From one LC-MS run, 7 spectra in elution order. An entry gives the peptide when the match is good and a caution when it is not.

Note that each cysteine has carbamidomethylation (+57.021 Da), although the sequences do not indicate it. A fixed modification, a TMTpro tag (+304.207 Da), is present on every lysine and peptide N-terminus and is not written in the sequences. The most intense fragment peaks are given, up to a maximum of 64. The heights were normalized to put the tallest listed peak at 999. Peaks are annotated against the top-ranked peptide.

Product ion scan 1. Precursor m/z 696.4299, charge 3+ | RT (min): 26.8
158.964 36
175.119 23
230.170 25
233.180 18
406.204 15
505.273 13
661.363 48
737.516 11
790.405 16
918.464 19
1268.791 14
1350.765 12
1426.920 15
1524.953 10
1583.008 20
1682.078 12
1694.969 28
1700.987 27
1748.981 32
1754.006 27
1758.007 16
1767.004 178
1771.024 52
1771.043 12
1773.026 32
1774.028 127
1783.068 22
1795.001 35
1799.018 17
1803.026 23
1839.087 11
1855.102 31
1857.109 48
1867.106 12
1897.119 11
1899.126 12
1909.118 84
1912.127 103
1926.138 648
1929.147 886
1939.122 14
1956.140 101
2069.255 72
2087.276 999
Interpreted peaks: 175.119: y(1), 406.204: y(4), 505.273: y(5), 661.363: y(7), 737.516: b(1), 790.405: y(8), 918.464: y(9), 1350.765: y(10), 1426.920: b(4), 1583.008: b(6), 1682.078: b(7), 2087.276: precursor
Likeliest peptide: KKQEGVVGSSR
Confidence in the match: 90%
Monoisotopic mass: 2086.2680 Da
Cleavages seen: 7 of 10
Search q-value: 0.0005
Protein: H(+)/Cl(-) exchange transporter 3 (Clcn3, P51792)
Residues: 721-731
Protein's organism: Rattus norvegicus
Precursor neutral mass: 2086.268 Da

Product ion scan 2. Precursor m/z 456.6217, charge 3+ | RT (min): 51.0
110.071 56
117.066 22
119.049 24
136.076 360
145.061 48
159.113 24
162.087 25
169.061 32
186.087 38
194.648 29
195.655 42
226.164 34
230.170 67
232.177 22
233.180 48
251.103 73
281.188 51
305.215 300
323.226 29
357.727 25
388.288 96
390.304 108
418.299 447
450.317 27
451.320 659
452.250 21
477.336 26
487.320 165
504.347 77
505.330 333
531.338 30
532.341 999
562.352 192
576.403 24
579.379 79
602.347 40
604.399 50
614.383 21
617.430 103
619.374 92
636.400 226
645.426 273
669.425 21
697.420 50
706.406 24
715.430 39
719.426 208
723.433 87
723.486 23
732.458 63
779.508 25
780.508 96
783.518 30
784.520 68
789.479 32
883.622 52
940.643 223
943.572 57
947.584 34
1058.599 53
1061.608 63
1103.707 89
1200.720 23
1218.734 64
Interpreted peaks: 117.066: int. SG-CO, 145.061: int. SG, 186.087: int. GQ, 226.164: y(1)²⁺, 305.215: tag ion, 390.304: a(1), 418.299: b(1), 451.320: y(1), 504.347: a(2), 532.341: b(2), 562.352: y(2)-NH3, 579.379: y(2), 617.430: a(3), 619.374: y(3)-NH3, 636.400: y(3), 645.426: b(3), 706.406: y(4)-NH3, 715.430: b(4)-NH3, 723.433: y(4), 732.458: b(4), 789.479: b(5)
Likeliest peptide: LNLSGQK
Confidence in the match: 50%
Other contenders: INLSGQK (confidence 50%)
Mass alone cannot separate the I and L versions.
Precursor neutral mass: 1366.843 Da

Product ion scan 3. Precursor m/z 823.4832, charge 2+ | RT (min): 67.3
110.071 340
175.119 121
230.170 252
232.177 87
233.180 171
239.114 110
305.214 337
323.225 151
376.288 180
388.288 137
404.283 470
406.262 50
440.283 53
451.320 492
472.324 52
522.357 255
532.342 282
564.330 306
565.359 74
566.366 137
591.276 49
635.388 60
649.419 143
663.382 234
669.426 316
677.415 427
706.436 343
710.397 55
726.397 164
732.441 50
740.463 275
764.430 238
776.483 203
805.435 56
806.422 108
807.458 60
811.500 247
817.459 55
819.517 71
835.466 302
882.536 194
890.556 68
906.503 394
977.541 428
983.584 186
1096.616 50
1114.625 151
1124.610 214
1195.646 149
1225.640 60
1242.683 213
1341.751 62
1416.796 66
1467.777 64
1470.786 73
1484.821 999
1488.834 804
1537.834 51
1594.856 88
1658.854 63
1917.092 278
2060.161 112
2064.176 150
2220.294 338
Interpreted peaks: 305.214: tag ion, 376.288: a(1), 404.283: b(1), 451.320: y(1), 522.357: y(2), 532.342: b(2), 635.388: a(3), 663.382: b(3), 669.426: y(3), 740.463: y(4), 764.430: b(4), 811.500: y(5), 817.459: b(5)-H2O, 835.466: b(5), 882.536: y(6), 906.503: b(6), 977.541: b(7), 983.584: y(7), 1096.616: y(8)-H2O, 1114.625: y(8), 1124.610: b(8), 1195.646: b(9), 1242.683: y(9)
Likeliest peptide: VQMTAAAFAK
Confidence in the match: 99%
Monoisotopic mass: 1644.9518 Da
Cleavages seen: 9 of 9
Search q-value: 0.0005
Precursor neutral mass: 1644.952 Da

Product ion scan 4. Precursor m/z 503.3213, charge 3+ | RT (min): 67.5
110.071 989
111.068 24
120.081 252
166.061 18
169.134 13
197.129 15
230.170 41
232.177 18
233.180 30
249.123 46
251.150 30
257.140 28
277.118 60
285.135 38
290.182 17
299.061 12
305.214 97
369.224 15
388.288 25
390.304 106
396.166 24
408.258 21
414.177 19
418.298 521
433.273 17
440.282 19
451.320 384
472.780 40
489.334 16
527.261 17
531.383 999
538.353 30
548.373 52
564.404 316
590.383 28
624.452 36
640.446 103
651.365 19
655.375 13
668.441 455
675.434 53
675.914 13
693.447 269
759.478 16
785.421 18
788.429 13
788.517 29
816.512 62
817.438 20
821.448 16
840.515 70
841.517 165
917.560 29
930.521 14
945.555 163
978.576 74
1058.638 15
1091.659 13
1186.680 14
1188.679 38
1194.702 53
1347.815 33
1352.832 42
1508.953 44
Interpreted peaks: 110.071: Imm-H, 120.081: Imm-F, 249.123: int. FE-CO, 251.150: int. IH, 257.140: int. HF-CO, 277.118: int. FE, 285.135: int. HF, 305.214: tag ion, 390.304: a(1), 396.166: int. HFE-H2O, 408.258: b(4)²⁺, 414.177: int. HFE, 418.298: b(1), 451.320: y(1), 472.780: b(5)²⁺, 527.261: int. IHFE, 531.383: b(2), 564.404: y(2), 640.446: a(3), 668.441: b(3), 675.434: y(3)-H2O, 693.447: y(3), 840.515: y(4)
Likeliest peptide: IIHFEIK
Confidence in the match: 99%
Monoisotopic mass: 1506.9419 Da
Cleavages seen: 6 of 6
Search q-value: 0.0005
Precursor neutral mass: 1506.942 Da

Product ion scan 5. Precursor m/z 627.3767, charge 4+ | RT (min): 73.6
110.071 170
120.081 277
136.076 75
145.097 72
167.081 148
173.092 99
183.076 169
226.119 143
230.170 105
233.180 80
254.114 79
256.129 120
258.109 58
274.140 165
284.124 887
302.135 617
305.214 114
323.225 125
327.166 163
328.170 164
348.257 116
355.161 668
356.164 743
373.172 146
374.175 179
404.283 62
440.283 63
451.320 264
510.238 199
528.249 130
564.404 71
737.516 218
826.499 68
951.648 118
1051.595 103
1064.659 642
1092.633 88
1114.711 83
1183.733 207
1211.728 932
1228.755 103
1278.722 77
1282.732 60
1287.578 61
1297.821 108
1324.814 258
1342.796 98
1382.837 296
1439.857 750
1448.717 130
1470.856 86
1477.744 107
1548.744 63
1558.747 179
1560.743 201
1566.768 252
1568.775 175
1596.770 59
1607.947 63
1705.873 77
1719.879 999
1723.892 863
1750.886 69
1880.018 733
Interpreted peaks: 120.081: Imm-F, 136.076: Imm-Y, 305.214: tag ion, 451.320: y(1), 564.404: y(2), 737.516: b(1), 826.499: y(4), 951.648: b(3), 1114.711: b(4), 1211.728: b(5)-NH3, 1228.755: b(5), 1342.796: b(6), 1470.856: b(7)
Likeliest peptide: KTLYNNQPIDFLK
Confidence in the match: 99%
Monoisotopic mass: 2505.4777 Da
Cleavages seen: 9 of 12
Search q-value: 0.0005
Protein: Bleomycin hydrolase (Blmh, P70645)
Residues: 297-309
Protein's organism: Rattus norvegicus
Precursor neutral mass: 2505.478 Da

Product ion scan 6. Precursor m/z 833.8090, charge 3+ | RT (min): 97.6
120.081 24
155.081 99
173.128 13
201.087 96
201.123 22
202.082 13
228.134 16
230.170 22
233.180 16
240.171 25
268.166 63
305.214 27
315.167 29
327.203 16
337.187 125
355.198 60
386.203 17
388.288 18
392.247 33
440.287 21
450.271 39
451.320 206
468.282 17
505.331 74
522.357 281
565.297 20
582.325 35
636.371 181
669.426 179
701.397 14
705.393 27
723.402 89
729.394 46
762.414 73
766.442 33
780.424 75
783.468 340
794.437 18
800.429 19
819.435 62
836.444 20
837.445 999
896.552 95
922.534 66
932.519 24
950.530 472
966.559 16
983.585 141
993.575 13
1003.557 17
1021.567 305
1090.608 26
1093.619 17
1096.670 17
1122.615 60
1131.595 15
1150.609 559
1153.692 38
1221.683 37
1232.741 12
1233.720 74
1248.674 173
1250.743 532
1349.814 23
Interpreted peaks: 120.081: Imm-F, 155.081: int. PG, 173.128: int. LS-CO, 201.087: int. AE, 201.123: int. LS, 202.082: int. SGG, 228.134: int. IN, 268.166: int. PGL, 305.214: tag ion, 315.167: int. SIN, 355.198: int. PGLS, 392.247: b(1), 451.320: y(1), 468.282: int. PGLSI, 505.331: b(2), 522.357: y(2), 582.325: int. PGLSIN, 636.371: b(3), 669.426: y(3), 705.393: b(4)-H2O, 723.402: b(4), 762.414: b(5)-H2O, 766.442: y(4)-NH3, 780.424: b(5), 783.468: y(4), 819.435: b(6)-H2O, 837.445: b(6), 896.552: y(5), 922.534: a(7), 950.530: b(7), 966.559: y(6)-NH3, 983.585: y(6), 993.575: a(8), 1003.557: b(8)-H2O, 1021.567: b(8), 1096.670: y(7), 1122.615: a(9), 1150.609: b(9), 1153.692: y(8), 1232.741: y(9)-H2O, 1233.720: y(9)-NH3, 1250.743: y(9), 1349.814: y(10)
Likeliest peptide: SLMSGGLAEVPGLSINFAK
Confidence in the match: 99%
Monoisotopic mass: 2498.4064 Da
Cleavages seen: 18 of 18
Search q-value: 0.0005
Protein: Peroxisomal multifunctional enzyme type 2 (Hsd17b4, P97852)
Residues: 384-402
Protein's organism: Rattus norvegicus
Precursor neutral mass: 2498.405 Da

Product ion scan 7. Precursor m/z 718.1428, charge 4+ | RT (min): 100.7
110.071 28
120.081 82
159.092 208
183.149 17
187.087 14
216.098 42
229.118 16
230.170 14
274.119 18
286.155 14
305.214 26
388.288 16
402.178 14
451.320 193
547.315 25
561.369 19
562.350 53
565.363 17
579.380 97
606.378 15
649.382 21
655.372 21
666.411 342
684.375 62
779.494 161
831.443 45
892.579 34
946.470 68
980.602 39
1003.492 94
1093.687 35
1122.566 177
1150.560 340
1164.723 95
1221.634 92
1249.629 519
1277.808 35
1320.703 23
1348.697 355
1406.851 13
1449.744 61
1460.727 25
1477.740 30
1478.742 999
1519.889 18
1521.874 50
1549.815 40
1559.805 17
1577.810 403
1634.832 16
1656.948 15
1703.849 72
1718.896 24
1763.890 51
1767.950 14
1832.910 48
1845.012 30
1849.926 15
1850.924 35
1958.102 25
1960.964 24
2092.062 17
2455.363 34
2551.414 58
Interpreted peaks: 110.071: Imm-H, 120.081: Imm-F, 159.092: Imm-W, 216.098: int. SQ, 229.118: int. VE, 274.119: int. WS, 286.155: int. VW, 305.214: tag ion, 402.178: int. WSQ, 451.320: y(1), 547.315: b(2), 561.369: y(2)-H2O, 562.350: y(2)-NH3, 579.380: y(2), 649.382: y(3)-NH3, 666.411: y(3), 684.375: b(3), 779.494: y(4), 831.443: b(4), 892.579: y(5), 946.470: b(5), 1003.492: b(6), 1122.566: a(7), 1150.560: b(7), 1221.634: a(8), 1249.629: b(8), 1320.703: a(9), 1348.697: b(9), 1449.744: a(10), 1477.740: b(10), 1849.926: b(13), 1960.964: b(14)-NH3
Likeliest peptide: NQHFDGFVVEVWSQLLSQK
Confidence in the match: 99%
Monoisotopic mass: 2868.5420 Da
Cleavages seen: 15 of 18
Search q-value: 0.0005
Protein: Chitinase domain-containing protein 1 (Chid1, A0JPQ9)
Residues: 183-201
Protein's organism: Rattus norvegicus
Precursor neutral mass: 2868.542 Da

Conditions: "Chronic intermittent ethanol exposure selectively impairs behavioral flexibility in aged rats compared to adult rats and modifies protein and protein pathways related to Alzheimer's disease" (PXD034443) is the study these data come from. The sample originates from Rattus norvegicus. Experimental condition: material: hippocampus; time: aged (70 weeks old at start); tmt mix: ethanol gavage and water gavage rats; fraction: 5. The proteins were cleaved with trypsin. Acquired on Q Exactive HF.